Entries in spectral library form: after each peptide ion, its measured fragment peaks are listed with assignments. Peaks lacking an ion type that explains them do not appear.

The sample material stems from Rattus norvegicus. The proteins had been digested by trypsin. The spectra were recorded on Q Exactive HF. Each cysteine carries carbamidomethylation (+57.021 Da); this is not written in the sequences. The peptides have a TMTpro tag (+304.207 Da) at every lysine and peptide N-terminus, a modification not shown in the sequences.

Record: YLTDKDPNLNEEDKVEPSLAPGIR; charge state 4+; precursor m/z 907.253
2282.233;100 (y18), 1344.767;94 (b6), 810.484;49 (y8), 1470.898;33 (y11),
3451.853;31 (b23), 797.437;16 (b4), 2829.565;15 (y20), 136.076;15 (imm. Y),
442.278;13 (y4), 2156.104;13 (b13), 175.119;11 (y1), 1555.861;11 (b8),
305.215;10 (intact tag), 1038.597;9 (y10), 1958.056;9 (y15), 1585.924;9 (y12),
468.278;8 (b1), 3321.795;7 (b22-NH3), 425.251;7 (y4-NH3), 513.315;6 (y5),
1714.966;6 (y13), 440.283;6 (a1), 581.362;6 (b2), 2071.138;6 (y16),
1668.950;6 (b9), 1912.035;5 (b11), 1844.006;5 (y14), 1133.111;4 (y18-NH3²⁺),
2397.258;4 (y19), 1229.739;4 (b5), 3434.836;3 (b23-NH3), 3113.686;3 (b19),
2798.491;3 (b16-H2O), 2041.074;3 (b12)
Match probability: 0.99

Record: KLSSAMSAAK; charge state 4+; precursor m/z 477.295
1095.700;100 (b5), 451.319;62 (y1), 1024.663;57 (b4), 522.357;54 (y2),
1295.762;36 (b7-H2O), 1226.740;32 (b6), 1067.705;28 (a5), 1006.653;25 (b4-H2O),
1313.773;24 (b7), 593.393;16 (y3), 680.425;16 (y4), 937.631;15 (b3),
737.516;14 (b1), 850.599;11 (b2), 1198.746;9 (a6), 1077.689;9 (b5-H2O),
996.670;9 (a4), 159.076;8 (int SA), 919.622;7 (b3-H2O), 305.214;6 (intact tag),
1285.778;6 (a7), 115.086;6 (int AA-CO), 261.681;4 (y2²⁺), 201.069;4 (int MS-H2O),
1384.809;3 (b8), 1366.803;2 (b8-H2O), 143.081;2 (int AA), 662.414;2 (y4-H2O),
219.080;1 (int MS)
Match probability: 0.99